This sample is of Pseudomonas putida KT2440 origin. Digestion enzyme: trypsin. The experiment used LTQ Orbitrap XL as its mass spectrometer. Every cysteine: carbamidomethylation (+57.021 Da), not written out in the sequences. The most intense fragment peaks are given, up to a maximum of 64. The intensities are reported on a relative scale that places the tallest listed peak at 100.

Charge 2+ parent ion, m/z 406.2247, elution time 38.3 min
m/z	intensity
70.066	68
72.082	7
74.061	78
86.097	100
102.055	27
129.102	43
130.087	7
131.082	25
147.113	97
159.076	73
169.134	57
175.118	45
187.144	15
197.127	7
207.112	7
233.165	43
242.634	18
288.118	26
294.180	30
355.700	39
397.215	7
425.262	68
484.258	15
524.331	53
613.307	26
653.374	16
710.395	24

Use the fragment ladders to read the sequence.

The precursor is at m/z 406.2247, its charge is 2+, and its neutral mass is 810.435 Da.

Starting from water plus a proton (19.018), the y series reads from the C-terminus:
y1 175.118: +156.100 = R
y3 425.262: +250.144 = a gap that may be H + L/I (this step gives no order)
y4 524.331: +99.069 = V
y5 653.374: +129.043 = E
y6 710.395: +57.021 = G
Taking the last y ion from MH+ leaves 101.05 = T

b series, N-terminal residue first, counted from a proton (1.007):
b2 159.076: +158.069 = a gap that may be A + S, or G + T (this step gives no order)
b3 288.118: +129.042 = E

From these steps alone: TGEV<250.144>R.

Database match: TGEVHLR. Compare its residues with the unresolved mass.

250.144 = HL (calculated 250.143)
Total: 810.435 Da calculated, 810.435 Da from the precursor.

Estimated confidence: secure
Assignments: immonium V = 72.082, a1 = 74.061, immonium L/I = 86.097, immonium E = 102.055, a2 = 131.082, b2 = 159.076, y1 = 175.118, b3 = 288.118, y6^2 = 355.700, p-H2O^2 = 397.215, y3 = 425.262, y4 = 524.331, y5 = 653.374, y6 = 710.395